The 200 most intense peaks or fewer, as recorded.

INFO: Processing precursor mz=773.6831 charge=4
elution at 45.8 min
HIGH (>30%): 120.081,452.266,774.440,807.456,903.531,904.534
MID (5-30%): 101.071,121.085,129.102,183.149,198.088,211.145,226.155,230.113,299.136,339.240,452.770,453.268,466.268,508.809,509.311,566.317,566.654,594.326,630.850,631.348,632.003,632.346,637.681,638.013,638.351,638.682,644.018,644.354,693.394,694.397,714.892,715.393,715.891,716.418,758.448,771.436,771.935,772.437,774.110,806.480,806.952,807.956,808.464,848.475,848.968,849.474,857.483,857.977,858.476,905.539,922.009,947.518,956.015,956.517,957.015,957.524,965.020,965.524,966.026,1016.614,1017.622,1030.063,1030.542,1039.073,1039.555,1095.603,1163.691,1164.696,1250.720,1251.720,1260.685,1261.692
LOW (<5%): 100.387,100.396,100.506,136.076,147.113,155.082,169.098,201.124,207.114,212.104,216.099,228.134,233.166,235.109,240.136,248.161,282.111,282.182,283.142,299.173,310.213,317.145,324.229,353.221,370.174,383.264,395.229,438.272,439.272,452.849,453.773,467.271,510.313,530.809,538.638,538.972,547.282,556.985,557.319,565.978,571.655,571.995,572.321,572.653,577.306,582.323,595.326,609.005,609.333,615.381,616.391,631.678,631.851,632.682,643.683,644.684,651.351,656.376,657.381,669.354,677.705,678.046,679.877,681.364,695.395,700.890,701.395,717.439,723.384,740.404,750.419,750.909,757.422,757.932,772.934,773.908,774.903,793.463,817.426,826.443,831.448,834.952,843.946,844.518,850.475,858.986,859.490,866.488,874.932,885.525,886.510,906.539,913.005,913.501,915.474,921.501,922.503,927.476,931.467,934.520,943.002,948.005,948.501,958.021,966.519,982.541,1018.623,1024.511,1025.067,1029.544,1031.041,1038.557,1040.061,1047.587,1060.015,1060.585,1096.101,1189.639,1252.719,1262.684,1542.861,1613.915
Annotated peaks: [(147.113, "y1 +K"), (248.161, "y2 +T"), (395.229, "y3 +F"), (466.268, "y4 +A"), (594.326, "y5 +Q"), (693.394, "y6 +V"), (806.480, "y7 +I"), (903.531, "y8 +P"), (452.266, "y8++"), (1016.614, "y9 +L"), (508.809, "y9++"), (1163.691, "y10 +F"), (1250.720, "y11 +S"), (826.443, "y23+++"), (226.155, "b2 +PK"), (339.240, "b3 +I"), (615.381, "b5 +IY"), (282.182, "b7+++ +TK"), (530.809, "b9++ +TD"), (1189.639, "b10 +E"), (1260.685, "b11 +A"), (630.850, "b11++"), (714.892, "b13++ +PA"), (771.436, "b14++ +L"), (806.952, "b15++ +A"), (857.483, "b16++ +T"), (921.501, "b17++ +Q"), (965.020, "b18++ +S"), (643.683, "b18+++"), (1038.557, "b19++ +F"), (982.541, "b27+++"), (129.102, "y1-H2O"), (577.306, "y5-NH3"), (885.525, "y8-H2O"), (886.510, "y8-NH3"), (848.475, "b16-H2O++"), (848.968, "b16-NH3++"), (956.015, "b18-H2O++"), (956.517, "b18-NH3++"), (1029.544, "b19-H2O++"), (169.098, "int. AP"), (183.149, "int. LP-CO"), (198.088, "int. QS-H2O"), (207.114, "int. SF-CO"), (211.145, "int. LP"), (212.104, "int. TQ-H2O"), (216.099, "int. QS"), (228.134, "int. VQ"), (230.113, "int. TQ"), (235.109, "int. SF"), (240.136, "int. APA"), (299.136, "int. TQS-H2O"), (299.173, "int. VQA"), (310.213, "int. PIV"), (317.145, "int. TQS"), (324.229, "int. LPI"), (353.221, "int. APAL"), (438.272, "int. PIVQ"), (509.311, "int. PIVQA"), (582.323, "int. PALATQ"), (656.376, "int. PIVQAF"), (101.071, "immonium Q"), (120.081, "immonium F"), (136.076, "immonium Y"), (121.085, "immonium F 13C"), (439.272, "int. PIVQ 13C"), (452.770, "y8++ 13C"), (453.268, "y8++ 13C2"), (453.773, "y8++ 13C3"), (467.271, "y4 13C"), (510.313, "int. PIVQA 13C"), (595.326, "y5 13C"), (631.348, "b11++ 13C"), (631.851, "b11++ 13C2"), (644.018, "b18+++ 13C"), (644.354, "b18+++ 13C2"), (644.684, "b18+++ 13C3"), (657.381, "int. PIVQAF 13C"), (694.397, "y6 13C"), (695.395, "y6 13C2"), (715.393, "b13++ 13C"), (715.891, "b13++ 13C2"), (771.935, "b14++ 13C"), (772.437, "b14++ 13C2"), (772.934, "b14++ 13C3"), (849.474, "b16-NH3++ 13C"), (904.534, "y8 13C"), (905.539, "y8 13C2"), (906.539, "y8 13C3"), (922.009, "b17++ 13C"), (922.503, "b17++ 13C2"), (957.015, "b18-NH3++ 13C"), (957.524, "b18-NH3++ 13C2"), (958.021, "b18-NH3++ 13C3"), (1017.622, "y9 13C"), (1018.623, "y9 13C2"), (1164.696, "y10 13C"), (1261.692, "b11 13C")]
Match: PKIIYTKTDEAPALATQSFLPIVQAFTK 0.99
Mods: none | Error: +0.9 ppm | Backbone bonds with an ion: 22 of 27 | Taxon: Cellulophaga lytica | Measured neutral mass: 3090.703 Da

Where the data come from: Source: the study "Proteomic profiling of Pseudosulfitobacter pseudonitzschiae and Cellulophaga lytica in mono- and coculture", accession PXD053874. Organisms in this study: Cellulophaga lytica and Pseudosulfitobacter pseudonitzschiae. The sample: material: cells from agar colonies; medium: RMAR agar (1.2% agar). Digestion protease: trypsin. Spectra were recorded on Orbitrap Exploris 480 using HCD fragmentation.